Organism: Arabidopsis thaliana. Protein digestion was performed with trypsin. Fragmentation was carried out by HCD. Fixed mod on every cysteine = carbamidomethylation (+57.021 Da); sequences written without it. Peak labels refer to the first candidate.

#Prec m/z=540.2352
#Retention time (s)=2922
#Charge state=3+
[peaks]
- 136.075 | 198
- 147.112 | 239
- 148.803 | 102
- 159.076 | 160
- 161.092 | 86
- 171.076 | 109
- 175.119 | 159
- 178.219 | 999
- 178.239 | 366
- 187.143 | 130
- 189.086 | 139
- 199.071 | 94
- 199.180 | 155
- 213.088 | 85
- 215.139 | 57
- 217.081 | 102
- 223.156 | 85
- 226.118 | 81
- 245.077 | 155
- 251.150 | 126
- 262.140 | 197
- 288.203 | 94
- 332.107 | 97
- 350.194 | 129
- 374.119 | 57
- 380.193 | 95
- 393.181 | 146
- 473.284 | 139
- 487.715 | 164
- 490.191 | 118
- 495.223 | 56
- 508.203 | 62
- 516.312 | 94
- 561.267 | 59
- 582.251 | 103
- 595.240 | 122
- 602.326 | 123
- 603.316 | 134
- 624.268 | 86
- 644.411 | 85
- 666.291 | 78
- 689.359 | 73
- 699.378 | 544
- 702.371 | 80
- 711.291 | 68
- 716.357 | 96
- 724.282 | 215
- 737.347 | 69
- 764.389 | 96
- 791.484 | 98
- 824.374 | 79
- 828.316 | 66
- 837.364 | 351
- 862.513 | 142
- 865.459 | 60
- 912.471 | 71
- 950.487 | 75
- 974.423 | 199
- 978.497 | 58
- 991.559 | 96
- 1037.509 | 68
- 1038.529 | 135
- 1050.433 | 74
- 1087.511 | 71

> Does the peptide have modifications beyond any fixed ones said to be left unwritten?
The answer is no.

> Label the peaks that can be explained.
{"y1": 147.112, "y2": 262.140, "y3": 393.181, "y4": 508.203, "y5": 595.240, "y6": 724.282, "y7": 837.364, "y8": 974.423, "y8++": 487.715, "y9": 1087.511, "y11++": 666.291, "b2": 159.076, "y4-H2O": 490.191, "internal-SED": 332.107, "internal-EDE": 374.119, "internal-ELH": 380.193, "internal-DELH": 495.223}

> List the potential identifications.
ASEDELHLESDMDK
Estimated confidence: high, 99%
Alternative assignments: none found

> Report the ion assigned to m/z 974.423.
That's y8 at m/z 974.423, in other words the last 8 residues (HLESDMDK), charge 1+.

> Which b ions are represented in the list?
b2.

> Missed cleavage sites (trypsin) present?
There are none.